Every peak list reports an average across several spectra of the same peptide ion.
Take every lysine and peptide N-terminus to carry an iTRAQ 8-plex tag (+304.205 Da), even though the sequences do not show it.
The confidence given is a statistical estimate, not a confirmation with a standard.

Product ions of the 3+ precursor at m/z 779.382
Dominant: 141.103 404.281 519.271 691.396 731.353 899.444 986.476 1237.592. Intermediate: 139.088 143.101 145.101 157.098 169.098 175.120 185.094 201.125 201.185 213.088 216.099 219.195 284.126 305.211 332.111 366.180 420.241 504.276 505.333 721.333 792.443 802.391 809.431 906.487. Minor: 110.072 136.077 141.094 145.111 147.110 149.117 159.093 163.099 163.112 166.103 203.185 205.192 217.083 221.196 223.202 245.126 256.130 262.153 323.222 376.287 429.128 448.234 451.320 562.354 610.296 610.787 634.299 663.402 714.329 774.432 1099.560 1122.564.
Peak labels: 175.12 -> y1 | 262.15 -> y2 | 448.23 -> y3 | 519.27 -> y4 | 634.30 -> y5 | 731.35 -> y6 | 366.18 -> y6++ | 802.39 -> y7 | 899.44 -> y8 | 986.48 -> y9 | 1099.56 -> y10 | 404.28 -> b1 | 505.33 -> b2 | 562.35 -> b3 | 691.40 -> b4 | 792.44 -> b5 | 906.49 -> b6 | 1122.56 -> b8 | 1237.59 -> b9 | 245.13 -> y2-NH3 | 714.33 -> y6-NH3 | 774.43 -> b5-H2O | 376.29 -> a1 | 663.40 -> a4 | 141.10 -> internal PA-CO | 157.10 -> internal SP-CO | 169.10 -> internal PA | 185.09 -> internal SP | 201.13 -> internal LS | 213.09 -> internal PD | 216.10 -> internal TN | 217.08 -> internal TD | 256.13 -> internal SPA | 284.13 -> internal APD | 332.11 -> internal TDD | 159.09 -> imm W | 305.21 -> tag ion
Peptide call: VTGETNTDDLSPAPDAWSR
Confidence in the match: high
Other candidates: -
PTMs: only the fixed ones
Chemical formula: C92[13C]7H154N27[15N]O37
Backbone bonds with an ion: 17 of 18
Protein: Aconitate hydratase B (acnB, P36683)
Position in protein: 173-191

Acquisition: Sample organism: Escherichia coli. How were the ions fragmented? By HCD.